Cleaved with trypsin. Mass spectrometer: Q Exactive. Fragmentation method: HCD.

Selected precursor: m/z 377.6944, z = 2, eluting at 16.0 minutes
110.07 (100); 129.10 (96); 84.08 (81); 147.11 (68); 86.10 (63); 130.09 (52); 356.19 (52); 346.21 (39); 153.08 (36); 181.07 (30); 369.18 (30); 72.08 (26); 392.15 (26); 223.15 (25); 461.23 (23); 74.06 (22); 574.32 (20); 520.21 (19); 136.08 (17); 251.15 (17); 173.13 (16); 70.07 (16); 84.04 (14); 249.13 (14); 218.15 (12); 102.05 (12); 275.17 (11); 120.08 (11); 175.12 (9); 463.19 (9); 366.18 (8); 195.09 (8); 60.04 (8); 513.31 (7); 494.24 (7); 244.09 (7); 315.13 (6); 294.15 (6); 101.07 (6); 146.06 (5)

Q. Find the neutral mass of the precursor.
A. Mass (neutral) 753.374 Da, computed as (m/z − 1.00728) × 2.

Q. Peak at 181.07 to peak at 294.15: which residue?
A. A residue mass of 113.08, that of leucine or isoleucine (L/I), matches the observed gap of 113.08.

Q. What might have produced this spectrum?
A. (+43.01)-HIDAGAK - 90%

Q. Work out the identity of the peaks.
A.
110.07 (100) H immonium; 129.10 (96) y1-H2O; 84.08 (81) K-NH3 immonium; 147.11 (68) y1; 86.10 (63) L/I immonium; 130.09 (52) y1-NH3; 356.19 (52) ?; 346.21 (39) y4; 153.08 (36) a1; 181.07 (30) b1; 369.18 (30) prec-NH3^2+; 72.08 (26) ?; 392.15 (26) ?; 223.15 (25) ?; 461.23 (23) y5; 74.06 (22) ?; 574.32 (20) y6; 520.21 (19) ?; 136.08 (17) ?; 251.15 (17) ?; 173.13 (16) ?; 70.07 (16) ?; 84.04 (14) ?; 249.13 (14) ?; 218.15 (12) y2; 102.05 (12) ?; 275.17 (11) y3; 120.08 (11) ?; 175.12 (9) ?; 463.19 (9) ?; 366.18 (8) ?; 195.09 (8) ?; 60.04 (8) ?; 513.31 (7) ?; 494.24 (7) ?; 244.09 (7) internal DAG; 315.13 (6) internal DAGA; 294.15 (6) b2; 101.07 (6) ?; 146.06 (5) ?